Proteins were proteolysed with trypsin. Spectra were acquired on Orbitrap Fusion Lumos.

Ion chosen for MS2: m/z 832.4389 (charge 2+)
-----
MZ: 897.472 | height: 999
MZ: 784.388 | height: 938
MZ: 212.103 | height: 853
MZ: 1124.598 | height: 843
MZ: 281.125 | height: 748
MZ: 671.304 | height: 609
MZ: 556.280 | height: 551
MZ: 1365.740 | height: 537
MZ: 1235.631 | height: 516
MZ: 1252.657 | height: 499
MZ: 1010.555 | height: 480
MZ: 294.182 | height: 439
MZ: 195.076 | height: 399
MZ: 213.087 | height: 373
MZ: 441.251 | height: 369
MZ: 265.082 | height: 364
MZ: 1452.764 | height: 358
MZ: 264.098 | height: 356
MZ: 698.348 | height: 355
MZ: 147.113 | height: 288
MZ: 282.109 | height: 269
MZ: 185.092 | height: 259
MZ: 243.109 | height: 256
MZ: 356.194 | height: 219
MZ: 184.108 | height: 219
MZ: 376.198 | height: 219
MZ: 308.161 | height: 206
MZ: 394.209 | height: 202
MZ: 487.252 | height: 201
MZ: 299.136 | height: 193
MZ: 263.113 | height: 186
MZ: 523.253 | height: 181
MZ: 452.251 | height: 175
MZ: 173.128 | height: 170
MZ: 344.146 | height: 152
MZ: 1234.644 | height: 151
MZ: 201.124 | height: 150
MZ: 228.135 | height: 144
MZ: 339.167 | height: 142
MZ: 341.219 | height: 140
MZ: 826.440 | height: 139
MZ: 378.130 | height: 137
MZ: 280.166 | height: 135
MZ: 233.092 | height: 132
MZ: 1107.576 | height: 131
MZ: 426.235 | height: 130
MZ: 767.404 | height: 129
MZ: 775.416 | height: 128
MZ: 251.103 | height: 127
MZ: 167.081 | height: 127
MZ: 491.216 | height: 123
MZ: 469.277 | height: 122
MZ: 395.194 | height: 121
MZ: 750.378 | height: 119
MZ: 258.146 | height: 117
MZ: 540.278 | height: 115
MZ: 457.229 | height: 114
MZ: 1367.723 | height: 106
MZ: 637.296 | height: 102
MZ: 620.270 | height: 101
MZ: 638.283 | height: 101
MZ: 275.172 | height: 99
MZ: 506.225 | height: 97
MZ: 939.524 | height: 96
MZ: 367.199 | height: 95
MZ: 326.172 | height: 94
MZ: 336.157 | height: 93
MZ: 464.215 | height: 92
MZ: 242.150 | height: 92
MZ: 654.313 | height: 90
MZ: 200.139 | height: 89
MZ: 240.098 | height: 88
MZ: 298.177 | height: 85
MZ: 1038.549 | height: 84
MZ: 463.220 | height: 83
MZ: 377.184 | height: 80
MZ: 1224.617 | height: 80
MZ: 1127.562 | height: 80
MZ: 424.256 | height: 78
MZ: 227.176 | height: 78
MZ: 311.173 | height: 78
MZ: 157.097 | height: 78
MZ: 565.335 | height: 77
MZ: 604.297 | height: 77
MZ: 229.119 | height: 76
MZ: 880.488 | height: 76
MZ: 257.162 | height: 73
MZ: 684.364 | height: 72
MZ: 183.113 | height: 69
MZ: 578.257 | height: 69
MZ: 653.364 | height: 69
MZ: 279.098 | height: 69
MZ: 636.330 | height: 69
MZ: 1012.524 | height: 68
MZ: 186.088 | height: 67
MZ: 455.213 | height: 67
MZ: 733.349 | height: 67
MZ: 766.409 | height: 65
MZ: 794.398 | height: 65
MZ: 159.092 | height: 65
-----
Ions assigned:
897.472	y7
784.388	y6
212.103	b2
1124.598	y9
281.125	b3-H2O
671.304	y5
556.280	y4
1365.740	y11
1235.631	y10-NH3
1252.657	y10
1010.555	y8
294.182	y2
195.076	b2-NH3
441.251	y3
1452.764	y12
147.113	y1
282.109	b3-NH3
185.092	int. PS
243.109	int. QN
356.194	int. LQN
184.108	a2
394.209	b4-H2O
299.136	b3
523.253	b5-NH3
173.128	int. SL-CO
344.146	int. LDD
1234.644	y10-H2O
201.124	int. SL
228.135	int. NL
341.219	int. NLL
378.130	int. DDF
280.166	int. PSL-H2O
1107.576	y9-NH3
426.235	int. PSLQ
767.404	b7
775.416	y13++
167.081	int. PS-H2O
491.216	int. LDDF
469.277	int. LQNL
395.194	b4-NH3
750.378	b7-NH3
540.278	b5
457.229	int. LLDD
637.296	b6-NH3
242.150	int. LQ
200.139	int. NL-CO
298.177	int. PSL
227.176	int. LL
157.097	int. PS-CO
229.119	int. LD
880.488	b8
183.113	int. SL-H2O
653.364	int. PSLQNL
766.409	y13-H2O++
Rank 1: NPSLQNLLLDDFFK
Chance of being right: 99%
Formula: C77H118N18O23
Precursor error: +0.9 ppm
Backbone bonds with an ion: 13 of 13
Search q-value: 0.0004